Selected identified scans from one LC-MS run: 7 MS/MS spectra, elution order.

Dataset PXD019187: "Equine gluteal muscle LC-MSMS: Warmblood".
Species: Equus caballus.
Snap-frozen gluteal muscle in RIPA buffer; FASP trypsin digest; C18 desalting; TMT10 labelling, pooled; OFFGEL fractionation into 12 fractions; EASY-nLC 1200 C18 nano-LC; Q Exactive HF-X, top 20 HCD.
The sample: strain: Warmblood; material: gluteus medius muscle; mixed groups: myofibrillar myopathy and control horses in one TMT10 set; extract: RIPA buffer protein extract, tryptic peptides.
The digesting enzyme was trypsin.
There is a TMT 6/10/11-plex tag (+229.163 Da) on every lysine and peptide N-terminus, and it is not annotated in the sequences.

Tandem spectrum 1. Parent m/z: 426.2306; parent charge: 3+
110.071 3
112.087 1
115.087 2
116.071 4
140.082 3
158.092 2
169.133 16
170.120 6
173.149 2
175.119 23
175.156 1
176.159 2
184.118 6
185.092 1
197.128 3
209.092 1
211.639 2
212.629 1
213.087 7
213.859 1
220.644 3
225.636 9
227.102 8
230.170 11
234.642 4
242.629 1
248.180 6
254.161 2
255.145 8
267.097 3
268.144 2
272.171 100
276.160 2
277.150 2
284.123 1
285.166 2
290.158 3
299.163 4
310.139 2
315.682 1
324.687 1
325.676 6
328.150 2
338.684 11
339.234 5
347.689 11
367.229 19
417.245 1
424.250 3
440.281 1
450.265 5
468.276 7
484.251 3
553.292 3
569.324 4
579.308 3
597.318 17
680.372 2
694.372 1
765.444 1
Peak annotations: 175.119 y1 +R, 272.171 y2 +P, 484.251 y4 +PD, 242.629 y4 2+, 680.372 y6 +PV, 367.229 b1 +H, 184.118 b1 2+, 468.276 b2 +T, 234.642 b2 2+, 597.318 b3 +E, 299.163 b3 2+, 694.372 b4 +P, 347.689 b4 2+, 158.092 y1-NH3, 254.161 y2-H2O, 255.145 y2-NH3, 450.265 b2-H2O, 225.636 b2-H2O 2+, 579.308 b3-H2O, 290.158 b3-H2O 2+, 338.684 b4-H2O 2+, 339.234 a1, 440.281 a2, 569.324 a3, 169.133 PV-CO internal, 185.092 PD-CO internal, 197.128 PV internal, 209.092 EP-H2O internal, 213.087 PD internal, 227.102 EP internal, 310.139 PDP internal, 328.150 TEP internal, 110.071 immonium H, 112.087 immonium R-NH3, 230.170 tag ion
Shortlist: {"HTEPVPDPR": 0.99}

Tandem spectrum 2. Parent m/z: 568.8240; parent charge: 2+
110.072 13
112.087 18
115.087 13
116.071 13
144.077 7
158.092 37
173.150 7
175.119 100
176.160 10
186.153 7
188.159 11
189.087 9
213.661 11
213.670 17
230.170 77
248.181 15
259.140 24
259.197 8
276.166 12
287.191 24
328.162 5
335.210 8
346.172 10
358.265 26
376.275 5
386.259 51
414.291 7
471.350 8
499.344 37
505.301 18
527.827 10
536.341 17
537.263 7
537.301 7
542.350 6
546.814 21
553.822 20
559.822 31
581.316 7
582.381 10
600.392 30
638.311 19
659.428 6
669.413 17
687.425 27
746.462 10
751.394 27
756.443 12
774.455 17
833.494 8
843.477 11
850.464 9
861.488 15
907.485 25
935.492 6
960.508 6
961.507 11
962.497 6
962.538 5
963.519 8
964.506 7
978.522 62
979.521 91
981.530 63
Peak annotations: 175.119 y1 +R, 276.166 y2 +T, 537.263 y5 +SSS, 638.311 y6 +T, 751.394 y7 +I, 850.464 y8 +V, 287.191 b1 +G, 386.259 b2 +V, 499.344 b3 +I, 600.392 b4 +T, 687.425 b5 +S, 774.455 b6 +S, 861.488 b7 +S, 962.538 b8 +T, 158.092 y1-NH3, 259.140 y2-NH3, 346.172 y3-NH3, 582.381 b4-H2O, 669.413 b5-H2O, 756.443 b6-H2O, 843.477 b7-H2O, 259.197 a1, 358.265 a2, 471.350 a3, 659.428 a5, 746.462 a6, 833.494 a7, 559.822 precursor-H2O 2+, 189.087 TS internal, 112.087 immonium R-NH3, 230.170 tag ion
Shortlist: {"GVITSSSTR": 0.99}

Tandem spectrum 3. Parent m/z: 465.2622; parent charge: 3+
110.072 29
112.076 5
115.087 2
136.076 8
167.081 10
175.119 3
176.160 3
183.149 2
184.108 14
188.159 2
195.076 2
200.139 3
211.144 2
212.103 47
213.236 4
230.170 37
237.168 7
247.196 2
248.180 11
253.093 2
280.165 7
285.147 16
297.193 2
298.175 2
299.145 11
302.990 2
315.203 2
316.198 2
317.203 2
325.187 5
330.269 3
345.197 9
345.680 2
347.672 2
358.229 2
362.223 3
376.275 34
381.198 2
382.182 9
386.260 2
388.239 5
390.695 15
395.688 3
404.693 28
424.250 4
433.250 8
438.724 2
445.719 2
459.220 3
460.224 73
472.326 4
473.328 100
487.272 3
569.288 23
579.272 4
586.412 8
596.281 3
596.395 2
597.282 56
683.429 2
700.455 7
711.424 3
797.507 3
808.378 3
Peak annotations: 376.275 y1 +K, 473.328 y2 +P, 237.168 y2 2+, 586.412 y3 +L, 700.455 y4 +N, 797.507 y5 +P, 345.197 b1 +D, 460.224 b2 +D, 597.282 b3 +H, 299.145 b3 2+, 347.672 b4 2+ +P, 808.378 b5 +N, 404.693 b5 2+, 683.429 y4-NH3, 579.272 b3-H2O, 395.688 b5-H2O 2+, 317.203 a1, 569.288 a3, 183.149 LP-CO internal, 184.108 PN-CO internal, 211.144 LP internal, 212.103 PN internal, 253.093 DH internal, 325.187 PNL internal, 110.072 immonium H, 230.170 tag ion
Shortlist: {"DDHPNLPK": 0.99}

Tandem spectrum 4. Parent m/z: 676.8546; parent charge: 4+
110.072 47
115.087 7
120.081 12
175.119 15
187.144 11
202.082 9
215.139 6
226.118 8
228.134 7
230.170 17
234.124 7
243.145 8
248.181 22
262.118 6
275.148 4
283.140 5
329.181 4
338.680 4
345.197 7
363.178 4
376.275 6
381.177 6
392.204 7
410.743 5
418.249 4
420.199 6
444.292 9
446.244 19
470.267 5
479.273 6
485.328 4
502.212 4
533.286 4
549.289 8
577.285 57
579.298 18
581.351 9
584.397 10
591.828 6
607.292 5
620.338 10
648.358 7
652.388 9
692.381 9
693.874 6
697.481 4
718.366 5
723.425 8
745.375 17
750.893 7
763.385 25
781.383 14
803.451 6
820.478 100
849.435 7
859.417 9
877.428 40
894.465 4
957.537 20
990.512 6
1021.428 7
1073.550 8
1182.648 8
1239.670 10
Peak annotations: 175.119 y1 +R, 444.292 y4 +GVL, 581.351 y5 +H, 652.388 y6 +A, 723.425 y7 +A, 820.478 y8 +P, 410.743 y8 2+, 957.537 y9 +H, 479.273 y9 2+, 1182.648 y11 +PQ, 591.828 y11 2+, 1239.670 y12 +G, 620.338 y12 2+, 693.874 y13 2+ +F, 750.893 y14 2+ +N, 345.197 b1 +D, 446.244 b2 +T, 577.285 b3 +M, 763.385 b5 +VS, 877.428 b6 +N, 990.512 b7 +L, 803.451 y8-NH3, 745.375 b5-H2O, 859.417 b6-H2O, 1073.550 b8-H2O, 418.249 a2, 549.289 a3, 849.435 a6, 187.144 LT-CO internal, 202.082 SN internal, 215.139 LT internal, 226.118 PQ internal, 228.134 NL internal, 234.124 NF-CO internal, 262.118 NF internal, 283.140 GPQ internal, 329.181 NLT internal, 363.178 PQH internal, 420.199 GPQH internal, 533.286 PAAHGV internal, 110.072 immonium H, 120.081 immonium F, 230.170 tag ion
Shortlist: {"DTMVSNLTLNFGPQHPAAHGVLR": 0.99}
Apparently also in the isolation window: AIAVLTSGGDAQGMNAAVR [z=3] - 485.328 b3, 584.397 b4, 697.481 b5, 718.366 y7

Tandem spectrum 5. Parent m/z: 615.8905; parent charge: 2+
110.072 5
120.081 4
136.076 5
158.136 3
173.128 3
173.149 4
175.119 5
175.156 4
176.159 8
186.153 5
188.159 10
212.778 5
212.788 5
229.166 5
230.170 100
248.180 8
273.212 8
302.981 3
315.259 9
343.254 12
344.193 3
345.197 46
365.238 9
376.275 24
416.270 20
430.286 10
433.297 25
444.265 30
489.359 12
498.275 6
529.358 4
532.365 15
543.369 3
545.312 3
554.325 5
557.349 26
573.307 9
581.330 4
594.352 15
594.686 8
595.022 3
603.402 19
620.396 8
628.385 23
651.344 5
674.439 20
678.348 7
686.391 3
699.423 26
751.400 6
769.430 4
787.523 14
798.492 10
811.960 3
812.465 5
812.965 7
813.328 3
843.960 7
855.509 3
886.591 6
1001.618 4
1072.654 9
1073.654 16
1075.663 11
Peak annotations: 376.275 y1 +K, 433.297 y2 +G, 532.365 y3 +V, 603.402 y4 +A, 674.439 y5 +A, 787.523 y6 +L, 886.591 y7 +V, 345.197 b1 +D, 444.265 b2 +V, 557.349 b3 +L, 628.385 b4 +A, 699.423 b5 +A, 798.492 b6 +V, 855.509 b7 +G, 416.270 a2, 529.358 a3, 230.170 tag ion
Shortlist: {"DVLAAVGK": 0.99}

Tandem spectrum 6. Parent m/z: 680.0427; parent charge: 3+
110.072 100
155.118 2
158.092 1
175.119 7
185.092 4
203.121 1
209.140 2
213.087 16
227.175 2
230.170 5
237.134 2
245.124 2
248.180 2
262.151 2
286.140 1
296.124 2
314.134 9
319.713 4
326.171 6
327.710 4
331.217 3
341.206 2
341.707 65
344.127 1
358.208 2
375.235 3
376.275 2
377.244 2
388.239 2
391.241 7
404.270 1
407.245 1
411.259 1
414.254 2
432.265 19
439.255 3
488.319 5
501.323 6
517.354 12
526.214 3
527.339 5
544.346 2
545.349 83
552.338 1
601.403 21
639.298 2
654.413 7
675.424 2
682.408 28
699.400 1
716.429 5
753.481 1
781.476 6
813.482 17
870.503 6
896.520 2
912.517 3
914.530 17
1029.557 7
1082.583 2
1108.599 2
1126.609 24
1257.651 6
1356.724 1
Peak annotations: 175.119 y1 +R, 262.151 y2 +S, 375.235 y3 +L, 488.319 y4 +L, 601.403 y5 +I, 716.429 y6 +D, 813.482 y7 +P, 407.245 y7 2+, 914.530 y8 +T, 1029.557 y9 +D, 1126.609 y10 +P, 1257.651 y11 +M, 1356.724 y12 +V, 331.217 b1 +T, 432.265 b2 +T, 545.349 b3 +I, 682.408 b4 +H, 341.707 b4 2+, 781.476 b5 +V, 391.241 b5 2+, 912.517 b6 +M, 158.092 y1-NH3, 245.124 y2-NH3, 358.208 y3-NH3, 699.400 y6-NH3, 896.520 y8-H2O, 1108.599 y10-H2O, 414.254 b2-H2O, 527.339 b3-H2O, 404.270 a2, 517.354 a3, 654.413 a4, 753.481 a5, 185.092 PD-CO internal, 209.140 HV-CO internal, 213.087 PD internal, 227.175 IL internal, 237.134 HV internal, 296.124 PDT-H2O internal, 314.134 PDT internal, 326.171 PDI internal, 344.127 MPD internal, 439.255 PDIL internal, 526.214 PDTPD internal, 552.338 PDILL internal, 639.298 PDTPDI internal, 110.072 immonium H, 230.170 tag ion
Shortlist: {"TTIHVMPDTPDILLSR": 0.99}

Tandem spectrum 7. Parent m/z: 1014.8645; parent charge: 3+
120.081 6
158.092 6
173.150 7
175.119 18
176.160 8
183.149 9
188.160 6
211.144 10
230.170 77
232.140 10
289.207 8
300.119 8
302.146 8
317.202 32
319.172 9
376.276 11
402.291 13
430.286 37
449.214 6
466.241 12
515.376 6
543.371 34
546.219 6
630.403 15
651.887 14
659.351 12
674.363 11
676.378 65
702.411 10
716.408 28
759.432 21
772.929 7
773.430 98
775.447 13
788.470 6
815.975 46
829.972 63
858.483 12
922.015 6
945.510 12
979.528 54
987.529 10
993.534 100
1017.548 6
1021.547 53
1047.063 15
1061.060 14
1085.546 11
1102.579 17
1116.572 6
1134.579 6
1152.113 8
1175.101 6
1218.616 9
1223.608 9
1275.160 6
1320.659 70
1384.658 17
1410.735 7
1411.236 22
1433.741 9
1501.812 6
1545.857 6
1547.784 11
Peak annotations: 175.119 y1 +R, 232.140 y2 +G, 319.172 y3 +S, 466.241 y4 +F, 676.378 y6 +PI, 775.447 y7 +V, 1085.546 y9 +YM(ox), 1384.658 y12 +PSD, 317.202 b1 +S, 430.286 b2 +L, 543.371 b3 +L, 630.403 b4 +S, 945.510 b7 +GEE, 651.887 b8 2+ +K, 716.408 b9 2+ +E, 1545.857 b10 +N, 773.430 b10 2+, 829.972 b11 2+ +L, 922.015 b13 2+ +PS, 979.528 b14 2+ +D, 1061.060 b15 2+ +Y, 1134.579 b16 2+ +M(ox), 158.092 y1-NH3, 302.146 y3-NH3, 449.214 y4-NH3, 659.351 y6-NH3, 858.483 y8-CH4SO, 1021.547 y9-CH4SO, 1223.608 y11-CH4SO, 1320.659 y12-CH4SO, 1433.741 y13-CH4SO, 1547.784 y14-CH4SO, 1175.101 b17-H2O 2+, 289.207 a1, 402.291 a2, 515.376 a3, 993.534 precursor-CH4SO 3+, 183.149 LP-CO internal, 211.144 LP internal, 300.119 PSD internal, 120.081 immonium F, 230.170 tag ion
Shortlist: {"SLLSGEEKENLPSDYM(ox)VPIFSGR": 0.99}